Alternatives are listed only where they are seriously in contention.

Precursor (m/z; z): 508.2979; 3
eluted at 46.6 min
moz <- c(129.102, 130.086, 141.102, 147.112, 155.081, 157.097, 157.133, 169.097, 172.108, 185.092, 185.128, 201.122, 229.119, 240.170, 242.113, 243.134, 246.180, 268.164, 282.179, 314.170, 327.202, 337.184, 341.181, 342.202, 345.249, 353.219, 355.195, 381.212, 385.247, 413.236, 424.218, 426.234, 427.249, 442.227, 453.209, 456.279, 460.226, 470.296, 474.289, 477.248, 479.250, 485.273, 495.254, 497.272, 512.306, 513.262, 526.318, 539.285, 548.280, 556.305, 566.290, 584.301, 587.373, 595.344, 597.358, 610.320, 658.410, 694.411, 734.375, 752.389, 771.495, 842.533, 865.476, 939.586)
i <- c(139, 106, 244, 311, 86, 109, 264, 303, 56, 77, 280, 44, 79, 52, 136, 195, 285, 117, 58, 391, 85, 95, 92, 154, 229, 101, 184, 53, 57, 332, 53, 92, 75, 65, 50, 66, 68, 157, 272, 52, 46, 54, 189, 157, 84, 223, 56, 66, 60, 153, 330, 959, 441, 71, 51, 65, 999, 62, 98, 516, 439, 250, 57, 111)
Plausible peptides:
1) SPGLSAAPAIALEVVK - 98%
Calculated monoisotopic mass: 1521.8766 Da; Intensity explained: 91%; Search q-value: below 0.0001; Measured neutral mass: 1521.872 Da
Peaks accounted for: y1-H2O = 129.102 | y1-NH3 = 130.086 | int AP-CO = 141.102 | y1 = 147.112 | int PG = 155.081 | a2 = 157.097 | int AI-CO = 157.133 | int AP = 169.097 | b2 = 185.092 | int AI = 185.128 | int LS = 201.122 | int EV = 229.119 | b3 = 242.113 | int LE = 243.134 | y2 = 246.180 | int PGL = 268.164 | int PAI = 282.179 | int ALE = 314.170 | a4 = 327.202 | b4-H2O = 337.184 | int LEV = 342.202 | y3 = 345.249 | int APAI = 353.219 | b4 = 355.195 | int ALEV = 413.236 | b5-H2O = 424.218 | int PGLSA = 426.234 | b5 = 442.227 | y4-H2O = 456.279 | y9(2+) = 470.296 | y4 = 474.289 | a6 = 485.273 | b6-H2O = 495.254 | int PGLSAA = 497.272 | b6 = 513.262 | a7 = 556.305 | b7-H2O = 566.290 | b7 = 584.301 | y5 = 587.373 | int PAIALE = 595.344 | y6 = 658.410 | b9-H2O = 734.375 | b9 = 752.389 | y7 = 771.495 | y8 = 842.533 | b10 = 865.476 | y9 = 939.586

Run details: enzyme=trypsin. Note that the data were acquired on Orbitrap Exploris 480 with HCD fragmentation.